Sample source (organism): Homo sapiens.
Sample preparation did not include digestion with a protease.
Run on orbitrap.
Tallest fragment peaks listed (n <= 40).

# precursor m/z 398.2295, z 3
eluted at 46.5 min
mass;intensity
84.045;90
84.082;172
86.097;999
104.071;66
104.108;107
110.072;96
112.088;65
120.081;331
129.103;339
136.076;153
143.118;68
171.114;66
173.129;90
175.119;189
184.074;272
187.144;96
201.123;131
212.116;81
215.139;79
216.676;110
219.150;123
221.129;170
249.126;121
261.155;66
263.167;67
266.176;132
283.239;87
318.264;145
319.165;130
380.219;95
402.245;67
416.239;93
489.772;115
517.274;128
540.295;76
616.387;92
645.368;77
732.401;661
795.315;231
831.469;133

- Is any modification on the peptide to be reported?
  None to report.

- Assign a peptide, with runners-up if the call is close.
  ITFVSKDINR, near certain, 99%

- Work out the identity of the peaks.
    86.097 immonium L/I
  732.401 y6
  120.081 immonium F
  175.119 y1
  84.082 immonium K-NH3
  221.129 internal TF-CO
  831.469 y7
  517.274 y4
  249.126 internal TF
  489.772 y8^2+
  187.144 a2
  416.239 y7^2+
  215.139 b2
  645.368 y5
  540.295 y9^2+
  402.245 y3
  112.088 immonium R-NH3